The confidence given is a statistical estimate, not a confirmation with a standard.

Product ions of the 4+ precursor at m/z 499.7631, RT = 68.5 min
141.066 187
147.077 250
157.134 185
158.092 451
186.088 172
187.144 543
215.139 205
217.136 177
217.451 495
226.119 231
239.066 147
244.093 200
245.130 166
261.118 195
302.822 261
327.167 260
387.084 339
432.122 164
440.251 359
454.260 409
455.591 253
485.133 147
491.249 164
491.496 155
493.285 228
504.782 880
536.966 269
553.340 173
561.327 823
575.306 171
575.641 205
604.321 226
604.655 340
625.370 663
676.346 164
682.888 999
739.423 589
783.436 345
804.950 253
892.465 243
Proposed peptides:
  NASDMIDKLTLTFNRTR (99%)
Modifications: none
Formula: C84H142N26O28S
Calculated mass: 1995.0208 Da
Precursor error: +1.3 ppm
Intensity explained: 65%
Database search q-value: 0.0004
Source protein: ATP synthase F(1) complex subunit gamma, mitochondrial (Atp5f1c, Q91VR2)
Position in protein: 263-279
Residues the ladder does not order: N1-A2, L11-R17
Ion assignments:
141.066 187 ?
147.077 250 ?
157.134 185 ?
158.092 451 a2
186.088 172 b2
187.144 543 int(LT-CO)
215.139 205 int(LT)
217.136 177 int(MI-CO)
217.451 495 ?
226.119 231 ?
239.066 147 ?
244.093 200 ?
245.130 166 int(MI)
261.118 195 ?
302.822 261 ?
327.167 260 ?
387.084 339 ?
432.122 164 ?
440.251 359 ?
454.260 409 y7²⁺
455.591 253 y11³⁺
485.133 147 ?
491.249 164 ?
491.496 155 ?
493.285 228 y12³⁺
504.782 880 y8²⁺
536.966 269 y13³⁺
553.340 173 ?
561.327 823 y9²⁺
575.306 171 y14³⁺
575.641 205 y14³⁺ M+1
604.321 226 y15³⁺
604.655 340 y15³⁺ M+1
625.370 663 y10²⁺
676.346 164 y5-NH3
682.888 999 y11²⁺
739.423 589 y12²⁺
783.436 345 ?
804.950 253 y13²⁺
892.465 243 ?

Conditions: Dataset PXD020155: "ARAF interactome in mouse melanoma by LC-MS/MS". The material is from Mus musculus. The study asks which proteins bind ARAF in NRAS-mutated mouse melanoma cells. Endogenous ARAF was immunoprecipitated from ARAF-only cells (BRAF and CRAF double knockout, 5 replicates) and from control cells with shRNA knockdown of ARAF (4 replicates). The immune complexes were compared by label-free quantitative LC-MS/MS. Sample conditions: strain: NRAS-mutated mouse melanoma cells; material: cultured melanoma cells; medium: HAM F-12 with 10% fetal bovine serum; extract: anti-ARAF immunoprecipitation, on-bead tryptic digest. Digestion was done with trypsin. Recorded with HCD fragmentation (instrument: Q Exactive HF-X).